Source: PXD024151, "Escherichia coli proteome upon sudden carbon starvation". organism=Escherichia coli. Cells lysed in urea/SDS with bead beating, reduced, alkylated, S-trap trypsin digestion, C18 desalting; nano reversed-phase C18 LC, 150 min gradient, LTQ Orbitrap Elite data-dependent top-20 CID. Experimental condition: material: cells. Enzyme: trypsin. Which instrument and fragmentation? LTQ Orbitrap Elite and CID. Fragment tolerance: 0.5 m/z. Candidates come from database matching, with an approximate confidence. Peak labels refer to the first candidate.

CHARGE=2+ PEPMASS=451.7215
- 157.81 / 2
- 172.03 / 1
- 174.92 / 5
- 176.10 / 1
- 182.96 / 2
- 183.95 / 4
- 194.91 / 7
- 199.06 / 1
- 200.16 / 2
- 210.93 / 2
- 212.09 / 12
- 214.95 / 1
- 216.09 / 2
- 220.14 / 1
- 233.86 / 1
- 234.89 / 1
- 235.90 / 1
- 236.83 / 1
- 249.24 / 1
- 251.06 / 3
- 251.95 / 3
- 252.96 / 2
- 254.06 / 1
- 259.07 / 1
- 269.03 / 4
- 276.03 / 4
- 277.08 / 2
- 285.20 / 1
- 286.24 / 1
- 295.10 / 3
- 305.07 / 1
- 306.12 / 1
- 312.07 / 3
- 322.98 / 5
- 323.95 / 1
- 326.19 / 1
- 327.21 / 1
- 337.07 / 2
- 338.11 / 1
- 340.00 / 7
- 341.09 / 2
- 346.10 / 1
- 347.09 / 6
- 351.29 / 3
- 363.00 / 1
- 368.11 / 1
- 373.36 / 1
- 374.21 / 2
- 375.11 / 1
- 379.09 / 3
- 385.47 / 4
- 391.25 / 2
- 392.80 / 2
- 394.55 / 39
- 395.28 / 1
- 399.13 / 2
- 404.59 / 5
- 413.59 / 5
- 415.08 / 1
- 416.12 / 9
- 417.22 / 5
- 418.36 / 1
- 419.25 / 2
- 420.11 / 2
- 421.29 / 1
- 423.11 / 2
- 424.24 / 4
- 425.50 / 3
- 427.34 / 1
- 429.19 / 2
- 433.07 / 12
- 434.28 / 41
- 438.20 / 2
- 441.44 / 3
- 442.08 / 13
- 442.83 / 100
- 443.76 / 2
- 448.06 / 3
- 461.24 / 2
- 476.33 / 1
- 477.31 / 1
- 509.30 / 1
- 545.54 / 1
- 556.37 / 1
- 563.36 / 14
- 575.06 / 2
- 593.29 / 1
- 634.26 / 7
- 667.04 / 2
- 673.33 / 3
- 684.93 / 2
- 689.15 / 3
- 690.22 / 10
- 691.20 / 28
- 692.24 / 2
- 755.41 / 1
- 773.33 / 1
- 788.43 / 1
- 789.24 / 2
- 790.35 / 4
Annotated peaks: 276.03 [y2]; 347.09 [y3]; 448.06 [y4]; 563.36 [y5]; 634.26 [y6]; 691.20 [y7]; 394.55 [y8^2+]; 212.09 [b2]; 269.03 [b3]; 340.00 [b4]; 673.33 [y7-H2O]; 194.91 [b2-NH3]; 251.06 [b3-H2O]; 322.98 [b4-NH3]; 183.95 [a2]; 312.07 [a4]; 442.83 [precursor-H2O^2+]; 692.24 [y7 iso1]
Shortlist: {"NPGADTATR": 0.99}
Modified residues: none | Calculated monoisotopic mass: 901.4254 Da | Precursor mass error: +3.4 ppm | Intensity explained: 52% | Cleavages seen: 7 of 8 | Protein: sn-glycerol-3-phosphate-binding periplasmic protein UgpB (ugpB, P0AG81) | Location: 366-374 | Species: Escherichia coli | Neutral mass: 901.428 Da